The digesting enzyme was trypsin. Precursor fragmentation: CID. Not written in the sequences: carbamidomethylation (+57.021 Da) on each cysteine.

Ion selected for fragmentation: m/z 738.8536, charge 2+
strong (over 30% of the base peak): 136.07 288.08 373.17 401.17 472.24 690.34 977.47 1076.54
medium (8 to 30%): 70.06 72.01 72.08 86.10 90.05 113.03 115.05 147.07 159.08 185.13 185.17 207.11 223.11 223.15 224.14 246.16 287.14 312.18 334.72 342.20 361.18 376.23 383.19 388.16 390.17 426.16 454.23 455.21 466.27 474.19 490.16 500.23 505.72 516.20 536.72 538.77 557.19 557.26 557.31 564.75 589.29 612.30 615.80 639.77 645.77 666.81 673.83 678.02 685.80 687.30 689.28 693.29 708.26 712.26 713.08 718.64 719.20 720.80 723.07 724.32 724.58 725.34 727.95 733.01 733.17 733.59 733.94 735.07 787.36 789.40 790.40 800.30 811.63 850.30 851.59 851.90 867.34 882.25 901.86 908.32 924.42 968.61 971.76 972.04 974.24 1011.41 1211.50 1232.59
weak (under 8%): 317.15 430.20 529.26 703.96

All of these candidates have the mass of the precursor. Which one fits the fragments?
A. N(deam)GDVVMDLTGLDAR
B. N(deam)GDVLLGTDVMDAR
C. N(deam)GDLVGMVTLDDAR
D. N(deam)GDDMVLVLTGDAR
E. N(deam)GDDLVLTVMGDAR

C. The b and y ions that match come to 3 for A, 5 for B, 13 for C, 3 for D and 4 for E.

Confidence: confident, 98%
Peak assignments: imm. V at 72.08; imm. L/I at 86.10; y2 at 246.16; b3 at 288.08; y3 at 361.18; a4 at 373.17; b4 at 401.17; b5 at 500.23; a6 at 529.26; y10++ at 538.77; b6 at 557.26; y5 at 589.29; y6 at 690.34; b8 at 787.36; y7 at 789.40; y9 at 977.47; y10 at 1076.54